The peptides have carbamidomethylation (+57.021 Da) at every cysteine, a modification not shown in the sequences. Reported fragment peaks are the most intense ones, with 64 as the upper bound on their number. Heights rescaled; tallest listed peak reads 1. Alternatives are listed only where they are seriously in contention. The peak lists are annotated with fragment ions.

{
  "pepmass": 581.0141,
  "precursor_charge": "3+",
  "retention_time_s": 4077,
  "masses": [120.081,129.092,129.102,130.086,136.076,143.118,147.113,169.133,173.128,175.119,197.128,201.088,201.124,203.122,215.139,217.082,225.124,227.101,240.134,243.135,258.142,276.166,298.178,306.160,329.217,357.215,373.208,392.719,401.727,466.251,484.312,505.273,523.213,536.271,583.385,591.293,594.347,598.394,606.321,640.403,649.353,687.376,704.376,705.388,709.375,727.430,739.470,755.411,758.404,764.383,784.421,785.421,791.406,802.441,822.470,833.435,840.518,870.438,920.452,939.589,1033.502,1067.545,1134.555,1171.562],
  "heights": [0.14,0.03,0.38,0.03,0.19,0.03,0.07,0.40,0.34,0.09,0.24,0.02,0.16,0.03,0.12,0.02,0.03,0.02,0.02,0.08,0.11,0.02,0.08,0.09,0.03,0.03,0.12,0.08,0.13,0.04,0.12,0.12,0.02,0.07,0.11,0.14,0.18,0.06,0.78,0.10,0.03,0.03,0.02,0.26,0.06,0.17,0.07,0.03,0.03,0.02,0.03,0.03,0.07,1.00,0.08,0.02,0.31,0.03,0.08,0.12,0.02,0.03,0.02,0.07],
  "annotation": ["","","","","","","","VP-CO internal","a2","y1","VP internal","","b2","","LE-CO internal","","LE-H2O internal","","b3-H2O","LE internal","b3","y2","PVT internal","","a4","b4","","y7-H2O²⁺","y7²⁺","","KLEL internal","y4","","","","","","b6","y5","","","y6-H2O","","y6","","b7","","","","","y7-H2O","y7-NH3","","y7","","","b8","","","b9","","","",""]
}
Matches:
#1 SIGVKLELVPVTTQTR	99%
Modifications: none
Elemental formula: C77H137N21O24
Monoisotopic mass: 1740.0145 Da
Explained intensity: 67%
Backbone bonds with an ion: 12 of 15
Protein: Transporter substrate-binding domain-containing protein (IGS65_001110, A0AAX1K2U7)
Taxon: Streptococcus mutans
Likely interfering peptide: NSELKPFYDIYPEK [z=3] - y1 147.113, y3 373.208, y4 536.271, y5 649.353, y6 764.383, y9 1171.562

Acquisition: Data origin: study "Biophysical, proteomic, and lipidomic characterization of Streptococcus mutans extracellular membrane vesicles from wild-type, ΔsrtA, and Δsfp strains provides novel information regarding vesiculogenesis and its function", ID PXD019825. This one is from Streptococcus mutans serotype C. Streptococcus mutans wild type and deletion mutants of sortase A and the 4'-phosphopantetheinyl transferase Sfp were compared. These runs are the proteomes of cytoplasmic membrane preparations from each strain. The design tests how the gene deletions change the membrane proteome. The sample: material: cytoplasmic membrane; medium: Terleckyj defined medium; genotype: srtA deletion. Protease for the digest: trypsin. Recorded on Q Exactive HF.